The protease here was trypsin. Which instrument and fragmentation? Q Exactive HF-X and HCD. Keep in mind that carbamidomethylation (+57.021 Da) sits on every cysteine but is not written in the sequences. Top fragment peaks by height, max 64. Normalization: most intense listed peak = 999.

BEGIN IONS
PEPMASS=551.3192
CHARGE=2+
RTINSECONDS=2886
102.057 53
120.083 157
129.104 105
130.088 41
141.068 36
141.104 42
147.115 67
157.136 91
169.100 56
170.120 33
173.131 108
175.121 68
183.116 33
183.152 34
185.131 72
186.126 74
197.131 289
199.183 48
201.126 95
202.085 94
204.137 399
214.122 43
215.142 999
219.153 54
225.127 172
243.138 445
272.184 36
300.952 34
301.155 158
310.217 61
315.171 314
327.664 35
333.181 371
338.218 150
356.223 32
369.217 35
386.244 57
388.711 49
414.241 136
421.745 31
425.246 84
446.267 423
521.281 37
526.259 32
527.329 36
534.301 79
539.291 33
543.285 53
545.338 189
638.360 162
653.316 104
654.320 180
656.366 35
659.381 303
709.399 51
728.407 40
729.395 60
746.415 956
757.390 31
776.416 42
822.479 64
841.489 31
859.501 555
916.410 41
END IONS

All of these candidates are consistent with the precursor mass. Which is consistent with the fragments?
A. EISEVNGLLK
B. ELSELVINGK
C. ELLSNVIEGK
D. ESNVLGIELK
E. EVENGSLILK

C fits best.

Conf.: 0.99
Interpreted peaks: 102.057: a1; 129.104: y1-H2O; 130.088: y1-NH3; 147.115: y1; 173.131: internal-LS-CO; 183.116: internal-LS-H2O; 186.126: y2-H2O; 201.126: internal-LS; 202.085: internal-SN; 204.137: y2; 214.122: internal-NV; 215.142: a2; 225.127: b2-H2O; 243.138: b2; 301.155: internal-SNV; 315.171: y3-H2O; 333.181: y3; 356.223: b3; 414.241: internal-LSNV; 421.745: y8-NH3++; 425.246: b4-H2O; 446.267: y4; 527.329: y5-H2O; 539.291: b5-H2O; 545.338: y5; 638.360: b6-H2O; 656.366: b6; 659.381: y6; 728.407: y7-H2O; 729.395: y7-NH3; 746.415: y7; 841.489: y8-H2O; 859.501: y8